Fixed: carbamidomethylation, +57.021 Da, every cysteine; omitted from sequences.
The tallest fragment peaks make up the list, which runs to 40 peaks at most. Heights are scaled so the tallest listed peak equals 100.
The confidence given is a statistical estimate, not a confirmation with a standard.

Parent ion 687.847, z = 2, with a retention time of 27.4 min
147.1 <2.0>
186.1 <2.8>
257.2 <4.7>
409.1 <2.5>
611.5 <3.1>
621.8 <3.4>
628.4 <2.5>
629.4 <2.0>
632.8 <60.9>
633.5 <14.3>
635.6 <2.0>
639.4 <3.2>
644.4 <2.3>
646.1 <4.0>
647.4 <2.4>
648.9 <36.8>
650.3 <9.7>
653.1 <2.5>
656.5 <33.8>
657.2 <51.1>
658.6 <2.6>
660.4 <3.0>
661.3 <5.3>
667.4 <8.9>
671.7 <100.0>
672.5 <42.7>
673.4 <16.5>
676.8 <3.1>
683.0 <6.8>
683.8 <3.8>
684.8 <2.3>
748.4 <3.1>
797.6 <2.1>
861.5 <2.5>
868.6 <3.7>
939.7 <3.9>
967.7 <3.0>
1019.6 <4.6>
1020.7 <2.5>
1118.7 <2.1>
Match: NAAVSAIGGDSGVEK
Confidence: 90%
Calculated mass: 1373.6787 Da | Backbone bonds with an ion: 6 of 14 | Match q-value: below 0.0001 | Protein match: RNA pseudouridine synthase superfamily protein (TGME49_306660, S8EVM2) | Residues: 4058-4072
Annotated peaks:
147.1 → y1
186.1 → b2
257.2 → b3
667.4 → b8-NH3
748.4 → y8
861.5 → y9
1019.6 → y11
1020.7 → y11+i
1118.7 → y12

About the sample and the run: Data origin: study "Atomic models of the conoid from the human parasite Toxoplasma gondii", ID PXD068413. Organism of origin: Toxoplasma gondii. For digestion, trypsin was used. Which instrument? Orbitrap Eclipse. Low-resolution MS/MS; allow 0.5 m/z on fragment masses.